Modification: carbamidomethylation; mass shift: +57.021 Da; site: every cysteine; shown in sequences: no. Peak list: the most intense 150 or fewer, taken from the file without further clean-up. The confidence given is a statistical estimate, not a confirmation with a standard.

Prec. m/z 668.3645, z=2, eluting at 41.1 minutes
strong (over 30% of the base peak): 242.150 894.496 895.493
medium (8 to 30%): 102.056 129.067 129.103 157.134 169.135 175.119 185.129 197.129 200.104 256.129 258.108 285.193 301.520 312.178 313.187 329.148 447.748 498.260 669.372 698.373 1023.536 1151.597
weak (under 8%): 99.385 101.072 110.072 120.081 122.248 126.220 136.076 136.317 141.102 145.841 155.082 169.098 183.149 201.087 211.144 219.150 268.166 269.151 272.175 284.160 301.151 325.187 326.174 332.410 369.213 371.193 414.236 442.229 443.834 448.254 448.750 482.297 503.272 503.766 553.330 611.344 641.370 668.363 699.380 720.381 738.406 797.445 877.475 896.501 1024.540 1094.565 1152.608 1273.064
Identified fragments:
894.496	y7
895.493	y7 isotope
242.150	b3
157.134	a2
698.373	y5
185.129	b2
175.119	y1
1023.536	y8
447.748	y7^2
1151.597	y10
129.067	int. AG
313.187	b4
285.193	a4
498.260	y3
200.104	int. AGA
102.056	imm. E
312.178	y2
169.135	int. PV-CO
329.148	int. AGAE
258.108	int. GAE
197.129	int. PV
668.363	precursor^2
896.501	y7 2nd isotope
611.344	y4
1024.540	y8 isotope
720.381	int. PVSLWH
101.072	int. AG-CO
699.380	y5 isotope
201.087	int. AE
110.072	imm. H
797.445	y6
503.272	y8-H2O^2
414.236	a5
877.475	y7-NH3
442.229	b5
1152.608	y10 isotope
1094.565	y9
326.174	int. EPV
284.160	int. PVS
Sequences that fit:
1. LAGAEPVSLWHR, probability 0.99
Mods: none; Molecular formula: C61H94N18O16; Mass error: +3.7 ppm; Intensity explained: 75%; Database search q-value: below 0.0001; Order not shown by the fragments: L1-A2

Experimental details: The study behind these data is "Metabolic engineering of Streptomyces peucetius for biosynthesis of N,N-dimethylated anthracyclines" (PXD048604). Species sampled: Streptomyces peucetius subsp. caesius. The proteins had been digested by trypsin. The mass spectrometer used was Q Exactive HF, with HCD as the fragmentation method.